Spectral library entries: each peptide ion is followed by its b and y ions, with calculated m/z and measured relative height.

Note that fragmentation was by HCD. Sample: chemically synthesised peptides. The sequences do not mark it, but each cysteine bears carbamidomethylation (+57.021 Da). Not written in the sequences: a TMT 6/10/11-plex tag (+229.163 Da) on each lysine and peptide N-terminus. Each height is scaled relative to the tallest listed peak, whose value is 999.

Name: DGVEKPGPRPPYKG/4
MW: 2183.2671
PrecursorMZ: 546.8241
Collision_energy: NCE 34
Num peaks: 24
345.197 280 b1
347.210 120 y4++
395.737 659 y5++
402.219 40 b2
433.297 150 y2
465.610 929 b9+++
494.297 999 b5++
497.961 20 b10+++
501.287 80 b3
518.989 519 y10+++
522.314 50 y7++
542.824 210 b6++
562.003 90 y11+++
571.335 270 b7++
584.666 30 b12+++
595.026 40 y12+++
596.361 110 y3
599.351 410 y9++
614.033 490 y13+++
619.861 60 b8++
630.330 210 b4
693.413 250 y4
697.911 90 b9++
790.466 400 y5

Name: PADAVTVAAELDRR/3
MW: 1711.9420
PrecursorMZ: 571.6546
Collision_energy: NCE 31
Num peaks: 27
166.114 999 y2++
175.119 120 y1
280.169 70 y4++
331.220 70 y2
380.209 20 y6++
398.260 10 b2
415.728 40 y7++
446.247 10 y3
465.262 20 y8++
513.287 130 b3
515.786 20 y9++
559.331 20 y4
565.320 30 y10++
584.324 110 b4
600.838 160 y11++
658.352 20 y12++
683.393 100 b5
688.374 20 y5
693.870 10 y13++
759.411 20 y6
769.922 90 b13++
784.440 90 b6
830.448 20 y7
883.509 30 b7
954.546 30 b8
1154.625 20 b10
1382.736 80 b12

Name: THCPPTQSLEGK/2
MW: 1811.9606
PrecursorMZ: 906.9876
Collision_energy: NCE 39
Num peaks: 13
331.218 649 b1
376.276 260 y1
433.297 490 y2
468.277 559 b2
562.340 260 y3
593.337 290 y9++
628.307 569 b3
725.360 140 b4
762.456 230 y5
991.562 160 y7
1088.615 360 y8
1185.668 999 y9
1345.698 180 y10

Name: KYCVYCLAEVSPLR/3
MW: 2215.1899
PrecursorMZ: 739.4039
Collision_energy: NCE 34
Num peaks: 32
175.119 470 y1
294.218 170 b1++
375.749 130 b2++
385.256 200 y3
442.764 40 y8++
455.765 839 b3++
472.288 280 y4
505.299 659 b4++
571.356 529 y5
586.831 649 b5++
587.428 60 b1
653.845 100 y11++
666.846 999 b6++
700.399 360 y6
723.388 639 b7++
750.491 40 b2
758.906 609 b8++
771.436 659 y7
823.428 759 b9++
872.962 150 b10++
884.520 320 y8
910.522 50 b3
916.478 140 b11++
1009.591 80 b4
1021.546 60 b13++
1044.551 330 y9
1172.654 60 b5
1207.614 230 y10
1306.682 60 y11
1332.684 20 b6
1466.713 40 y12
1629.776 30 y13

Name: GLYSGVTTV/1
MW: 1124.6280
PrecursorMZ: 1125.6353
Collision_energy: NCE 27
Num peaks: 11
287.192 60 b1
320.182 10 y3
400.276 300 b2
563.339 500 b3
650.371 380 b4
707.393 330 b5
726.367 20 y7
806.461 999 b6
839.451 10 y8
907.509 539 b7
1008.556 370 b8

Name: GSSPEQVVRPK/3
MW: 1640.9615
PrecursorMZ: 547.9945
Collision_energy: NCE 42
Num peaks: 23
237.168 70 y2++
287.192 80 b1
364.753 30 y4++
374.224 90 b2
376.276 350 y1
414.287 40 y5++
461.256 569 b3
473.328 999 y2
478.316 310 y6++
585.327 140 b9++
591.364 240 y8++
629.430 60 y3
634.880 110 y9++
678.396 140 y10++
687.351 440 b5
728.498 40 y4
815.410 450 b6
827.566 30 y5
914.478 120 b7
955.625 30 y6
1013.547 60 b8
1084.668 40 y7
1181.720 60 y8

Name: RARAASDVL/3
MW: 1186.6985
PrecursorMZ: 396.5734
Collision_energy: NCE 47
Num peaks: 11
132.102 999 y1
193.639 170 b1++
229.158 50 b2++
231.170 40 y2
307.208 320 b3++
342.727 160 b4++
378.246 290 b5++
386.271 150 b1
421.762 529 b6++
457.308 220 b2
479.275 270 b7++

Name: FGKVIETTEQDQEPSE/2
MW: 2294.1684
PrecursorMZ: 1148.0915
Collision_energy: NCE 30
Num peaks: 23
148.060 10 y1
235.092 160 y2
332.145 569 y3
377.239 40 b1
461.188 40 y4
589.246 10 y5
667.908 50 b8++
732.429 140 b9++
791.518 50 b3
796.458 140 b10++
832.332 20 y7
853.972 619 b11++
890.586 70 b4
918.001 420 b12++
982.522 999 b13++
1003.670 90 b5
1031.049 40 b14++
1074.565 40 b15++
1132.713 80 b6
1233.761 30 b7
1334.808 20 b8
1463.851 30 b9
1706.937 10 b11

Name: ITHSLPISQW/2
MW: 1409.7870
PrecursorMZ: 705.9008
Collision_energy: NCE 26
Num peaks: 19
205.097 30 y1
333.156 70 y2
343.254 30 b1
391.242 120 b5++
420.188 100 y3
439.768 80 b6++
444.302 30 b2
496.311 220 b7++
539.827 120 b8++
581.361 80 b3
603.856 390 b9++
630.325 549 y5
668.393 230 b4
743.409 30 y6
781.477 999 b5
878.530 40 b6
991.614 280 b7
1078.646 110 b8
1206.704 20 b9